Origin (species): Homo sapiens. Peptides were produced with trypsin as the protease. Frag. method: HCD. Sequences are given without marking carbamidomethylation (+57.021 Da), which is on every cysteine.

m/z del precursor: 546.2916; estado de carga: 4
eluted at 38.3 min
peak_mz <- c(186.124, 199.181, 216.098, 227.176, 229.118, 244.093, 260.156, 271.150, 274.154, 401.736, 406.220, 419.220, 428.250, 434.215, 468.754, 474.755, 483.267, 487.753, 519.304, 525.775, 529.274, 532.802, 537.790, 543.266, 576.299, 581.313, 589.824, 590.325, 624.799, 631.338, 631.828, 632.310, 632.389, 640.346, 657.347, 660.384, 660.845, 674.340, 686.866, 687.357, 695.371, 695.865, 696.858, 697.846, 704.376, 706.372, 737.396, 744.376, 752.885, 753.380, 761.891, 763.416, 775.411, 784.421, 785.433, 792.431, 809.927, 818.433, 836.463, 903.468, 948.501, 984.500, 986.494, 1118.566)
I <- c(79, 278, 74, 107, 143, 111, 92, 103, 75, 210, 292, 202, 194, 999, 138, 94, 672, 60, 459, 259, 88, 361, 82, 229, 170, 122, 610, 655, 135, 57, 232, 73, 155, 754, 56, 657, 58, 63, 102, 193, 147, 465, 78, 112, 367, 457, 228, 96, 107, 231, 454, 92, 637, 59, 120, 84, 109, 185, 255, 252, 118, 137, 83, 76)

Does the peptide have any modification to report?
No, none.

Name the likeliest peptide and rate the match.
RNYILDQTNVYGSAQRRK
Confidence in the match: firm, 99%
Other contenders: none

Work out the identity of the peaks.
internal-IL-CO 199.181
internal-TN 216.098
internal-IL 227.176
internal-LD 229.118
internal-DQ 244.093
b2+ 271.150
b4++ 274.154
y7++ 401.736
a3+ 406.220
b3+ 434.215
y8-NH3++ 474.755
y8++ 483.267
y9++ 532.802
y10-NH3++ 581.313
y10++ 589.824
y10++ 13C 590.325
y11-H2O++ 631.338
a5+ 632.389
y11++ 640.346
b5+ 660.384
y12-H2O++ 695.371
y12-NH3++ 695.865
y12++ 704.376
y13-H2O++ 752.885
y13-NH3++ 753.380
y13++ 761.891
b6+ 775.411
y7-NH3+ 785.433
y14++ 818.433
b7+ 903.468
y8-NH3+ 948.501
b9+ 1118.566

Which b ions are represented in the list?
b2, b3, b4, b5, b6, b7 and b9.

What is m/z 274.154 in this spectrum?
m/z 274.154 is labelled b4++, which refers to the first 4 residues (RNYI), charge 2+.

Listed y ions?
y7, y8, y9, y10, y11, y12, y13 and y14.

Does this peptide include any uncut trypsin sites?
3, on the C-terminal side of R1, R16 and R17.